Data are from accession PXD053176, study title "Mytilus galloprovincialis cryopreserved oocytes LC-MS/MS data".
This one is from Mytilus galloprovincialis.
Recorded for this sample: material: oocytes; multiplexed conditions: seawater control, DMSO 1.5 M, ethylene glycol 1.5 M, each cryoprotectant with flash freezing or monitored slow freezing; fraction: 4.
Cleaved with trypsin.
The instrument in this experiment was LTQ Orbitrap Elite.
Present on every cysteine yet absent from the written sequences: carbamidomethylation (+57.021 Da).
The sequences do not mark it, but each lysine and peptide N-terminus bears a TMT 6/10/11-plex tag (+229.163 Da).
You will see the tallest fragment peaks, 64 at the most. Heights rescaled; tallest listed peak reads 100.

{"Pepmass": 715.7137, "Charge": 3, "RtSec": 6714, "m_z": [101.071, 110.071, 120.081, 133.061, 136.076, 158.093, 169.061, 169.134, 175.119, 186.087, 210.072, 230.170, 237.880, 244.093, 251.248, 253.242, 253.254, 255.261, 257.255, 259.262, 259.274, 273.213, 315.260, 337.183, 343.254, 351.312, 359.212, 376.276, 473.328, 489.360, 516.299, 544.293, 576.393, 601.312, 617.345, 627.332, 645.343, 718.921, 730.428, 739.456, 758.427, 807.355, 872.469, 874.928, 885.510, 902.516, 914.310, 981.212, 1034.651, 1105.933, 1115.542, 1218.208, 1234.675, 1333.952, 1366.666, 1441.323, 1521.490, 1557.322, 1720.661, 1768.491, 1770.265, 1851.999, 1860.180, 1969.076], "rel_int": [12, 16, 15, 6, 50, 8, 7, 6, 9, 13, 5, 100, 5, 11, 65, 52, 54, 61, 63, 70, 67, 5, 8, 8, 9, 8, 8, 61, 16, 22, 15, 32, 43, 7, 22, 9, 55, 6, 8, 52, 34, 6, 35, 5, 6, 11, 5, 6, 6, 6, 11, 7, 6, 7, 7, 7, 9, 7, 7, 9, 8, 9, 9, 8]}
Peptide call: EGQTINAGDQYYSLK (confident, 99%)
Elemental formula: C89[13C]8H151N21[15N]2O31 | Matched intensity: 44% | Cleavages seen: 10 of 14 | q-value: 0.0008 | Taxon: Mytilus galloprovincialis | Observed mass: 2144.119 Da
Fragment ions:
mz,ion
101.071,immonium Q
136.076,immonium Y
230.170,cleaved tag
244.093,int(AGD)
359.212,b1+
376.276,y1+
489.360,y2+
516.299,a3+
544.293,b3+
576.393,y3+
617.345,a4+
627.332,b4-H2O+
645.343,b4+
730.428,a5+
739.456,y4+
758.427,b5+
872.469,b6+
902.516,y5+